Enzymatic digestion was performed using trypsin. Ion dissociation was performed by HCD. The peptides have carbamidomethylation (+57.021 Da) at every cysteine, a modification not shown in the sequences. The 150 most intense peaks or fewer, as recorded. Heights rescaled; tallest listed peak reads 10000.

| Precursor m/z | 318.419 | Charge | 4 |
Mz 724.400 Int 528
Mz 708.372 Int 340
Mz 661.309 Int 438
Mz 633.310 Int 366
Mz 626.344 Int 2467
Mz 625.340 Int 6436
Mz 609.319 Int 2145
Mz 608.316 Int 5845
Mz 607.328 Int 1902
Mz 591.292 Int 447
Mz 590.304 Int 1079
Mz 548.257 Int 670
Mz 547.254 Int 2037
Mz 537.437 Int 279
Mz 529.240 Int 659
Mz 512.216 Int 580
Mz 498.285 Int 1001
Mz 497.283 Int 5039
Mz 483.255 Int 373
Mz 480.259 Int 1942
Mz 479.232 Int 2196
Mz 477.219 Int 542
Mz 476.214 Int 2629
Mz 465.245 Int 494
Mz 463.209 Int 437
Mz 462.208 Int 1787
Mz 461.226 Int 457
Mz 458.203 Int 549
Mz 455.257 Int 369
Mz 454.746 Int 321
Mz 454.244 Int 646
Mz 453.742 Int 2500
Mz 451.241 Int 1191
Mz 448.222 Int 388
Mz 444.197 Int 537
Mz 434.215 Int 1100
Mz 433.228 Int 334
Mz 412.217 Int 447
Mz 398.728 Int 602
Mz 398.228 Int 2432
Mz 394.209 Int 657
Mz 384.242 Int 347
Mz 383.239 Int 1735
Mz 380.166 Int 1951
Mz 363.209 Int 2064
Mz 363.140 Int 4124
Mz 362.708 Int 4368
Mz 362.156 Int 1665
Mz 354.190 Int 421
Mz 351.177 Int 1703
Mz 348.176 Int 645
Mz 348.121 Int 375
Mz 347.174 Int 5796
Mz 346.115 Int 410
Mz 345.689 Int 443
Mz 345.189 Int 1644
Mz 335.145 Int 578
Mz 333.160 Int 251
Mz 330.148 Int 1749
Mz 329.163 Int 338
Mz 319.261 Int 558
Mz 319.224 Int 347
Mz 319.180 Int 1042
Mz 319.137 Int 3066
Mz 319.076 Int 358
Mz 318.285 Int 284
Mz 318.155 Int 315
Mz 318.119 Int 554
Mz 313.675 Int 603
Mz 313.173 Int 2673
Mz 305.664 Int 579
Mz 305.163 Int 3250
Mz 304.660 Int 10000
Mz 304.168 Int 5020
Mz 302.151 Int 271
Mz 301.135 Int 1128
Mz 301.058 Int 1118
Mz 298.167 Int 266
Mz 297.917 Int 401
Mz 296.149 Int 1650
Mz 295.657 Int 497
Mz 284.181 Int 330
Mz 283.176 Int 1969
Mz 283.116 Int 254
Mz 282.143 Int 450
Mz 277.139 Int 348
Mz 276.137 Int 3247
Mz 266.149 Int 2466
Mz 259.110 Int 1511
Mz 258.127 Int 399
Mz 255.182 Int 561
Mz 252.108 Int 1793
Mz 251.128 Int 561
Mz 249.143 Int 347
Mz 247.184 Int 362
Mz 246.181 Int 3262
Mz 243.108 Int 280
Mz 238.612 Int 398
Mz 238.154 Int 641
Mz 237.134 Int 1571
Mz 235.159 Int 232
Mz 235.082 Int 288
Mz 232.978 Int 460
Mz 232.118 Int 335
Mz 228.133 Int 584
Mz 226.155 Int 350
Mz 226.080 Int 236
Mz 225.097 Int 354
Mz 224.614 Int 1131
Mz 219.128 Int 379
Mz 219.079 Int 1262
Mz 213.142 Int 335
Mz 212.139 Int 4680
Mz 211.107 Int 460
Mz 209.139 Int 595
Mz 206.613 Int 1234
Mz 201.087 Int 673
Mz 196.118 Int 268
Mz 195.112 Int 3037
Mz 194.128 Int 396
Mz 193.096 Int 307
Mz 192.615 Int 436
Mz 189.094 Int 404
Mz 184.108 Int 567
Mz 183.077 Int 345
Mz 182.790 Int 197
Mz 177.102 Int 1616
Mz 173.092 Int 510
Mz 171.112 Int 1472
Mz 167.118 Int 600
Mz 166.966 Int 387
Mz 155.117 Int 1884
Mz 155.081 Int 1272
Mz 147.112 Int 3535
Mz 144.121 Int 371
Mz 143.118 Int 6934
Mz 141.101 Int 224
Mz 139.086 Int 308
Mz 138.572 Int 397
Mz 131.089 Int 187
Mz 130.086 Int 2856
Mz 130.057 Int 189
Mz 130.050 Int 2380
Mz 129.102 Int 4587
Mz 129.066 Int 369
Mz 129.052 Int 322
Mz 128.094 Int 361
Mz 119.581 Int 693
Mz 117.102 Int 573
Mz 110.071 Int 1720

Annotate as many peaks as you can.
[(110.071, "imm(H)"), (129.102, "y1-18"), (130.086, "y1-17"), (131.089, "y1-17 13C"), (138.572, "b2^2"), (143.118, "int. AV-28"), (144.121, "int. AV-28 13C"), (147.112, "y1"), (171.112, "int. AV"), (173.092, "int. AE-28"), (183.077, "int. AE-18"), (201.087, "int. AE"), (209.139, "int. HV-28"), (212.139, "b2-64"), (213.142, "b2-64 13C"), (219.079, "int. M[Oxidation]A"), (228.133, "int. VQ"), (237.134, "int. HV"), (238.612, "b4^2"), (243.108, "int. QN"), (246.181, "y2"), (247.184, "y2 13C"), (249.143, "y4^2"), (252.108, "int. NH"), (258.127, "b2-18"), (259.110, "b2-17"), (276.137, "b2"), (277.139, "b2 13C"), (283.176, "b3-64"), (284.181, "b3-64 13C"), (304.660, "y5-17^2"), (305.163, "y5-17^2 13C"), (305.664, "y5-17^2 13C2"), (313.173, "y5^2"), (313.675, "y5^2 13C"), (329.163, "b3-18"), (330.148, "b3-17"), (347.174, "b3"), (348.121, "int. M[Oxidation]AE"), (348.176, "b3 13C"), (351.177, "int. NHV"), (354.190, "y6-17^2"), (362.708, "y6^2"), (363.209, "y6^2 13C"), (380.166, "int. QNH"), (383.239, "y3"), (384.242, "y3 13C"), (398.228, "y7^2"), (398.728, "y7^2 13C"), (412.217, "b4-64"), (448.222, "a4"), (453.742, "y8-18^2"), (454.244, "y8-18^2 13C"), (454.746, "y8-18^2 13C2"), (458.203, "b4-18"), (476.214, "b4"), (477.219, "b4 13C"), (479.232, "int. VQNH"), (480.259, "y4-17"), (483.255, "b5-64"), (497.283, "y4"), (498.285, "y4 13C"), (529.240, "b5-18"), (547.254, "b5"), (548.257, "b5 13C"), (608.316, "y5-17"), (609.319, "y5-17 13C"), (625.340, "y5"), (626.344, "y5 13C"), (724.400, "y6")]

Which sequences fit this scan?
1. KM[Oxidation]AEAVQNHVK - 99%

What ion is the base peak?
For m/z 304.660, the assignment is y5-17^2: the last 5 residues (QNHVK), charge 2+ after loss of ammonia.

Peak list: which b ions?
b2, b3, b4 and b5.

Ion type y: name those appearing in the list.
y1, y2, y3, y4, y5, y6 and y7.

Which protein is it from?
Thioredoxin reductase 2, mitochondrial (TXNRD2, Q9NNW7), residues 127 to 137.